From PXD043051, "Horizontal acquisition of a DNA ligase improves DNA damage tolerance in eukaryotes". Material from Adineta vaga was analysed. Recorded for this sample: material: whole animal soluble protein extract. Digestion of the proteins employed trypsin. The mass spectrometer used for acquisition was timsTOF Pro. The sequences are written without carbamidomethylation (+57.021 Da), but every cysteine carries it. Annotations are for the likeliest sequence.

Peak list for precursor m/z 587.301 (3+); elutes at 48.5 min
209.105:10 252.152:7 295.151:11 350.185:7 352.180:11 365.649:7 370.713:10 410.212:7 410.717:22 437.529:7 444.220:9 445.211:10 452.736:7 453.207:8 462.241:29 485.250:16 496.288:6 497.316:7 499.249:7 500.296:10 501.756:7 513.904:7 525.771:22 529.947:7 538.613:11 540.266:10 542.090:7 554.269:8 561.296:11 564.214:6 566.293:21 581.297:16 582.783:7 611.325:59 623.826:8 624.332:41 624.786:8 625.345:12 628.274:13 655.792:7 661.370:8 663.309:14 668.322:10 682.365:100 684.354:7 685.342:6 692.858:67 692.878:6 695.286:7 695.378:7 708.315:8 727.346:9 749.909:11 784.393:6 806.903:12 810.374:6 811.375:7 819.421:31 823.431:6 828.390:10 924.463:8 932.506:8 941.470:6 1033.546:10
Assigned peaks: 611.325 (y5+) | 682.365 (y6+) | 819.421 (y7+) | 410.212 (y7++) | 932.506 (y8+) | 1033.546 (y9+) | 624.332 (y11++) | 692.858 (y12++) | 806.903 (y14++) | 628.274 (b5+) | 727.346 (b6+) | 828.390 (b7+) | 941.470 (b8+) | 668.322 (b12++) | 295.151 (y2-NH3+) | 684.354 (y12-NH3++) | 810.374 (b7-H2O+) | 462.241 (b8-H2O++) | 566.293 (b10-H2O++) | 784.393 (b14-H2O++) | 581.297 (precursor-H2O+++) | 209.105 (internal-HA) | 453.207 (internal-HDVT)
Best candidate: FDIHDVTLHADAIHR
Probability correct: 0.99
Molecular formula: C78H118N24O23 | Monoisotopic mass: 1758.8802 Da | Matched intensity: 58% | Backbone bonds with an ion: 10 of 14 | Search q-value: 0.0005 | Stretches of unproven order: D2-I3, D11-A12, I13-R15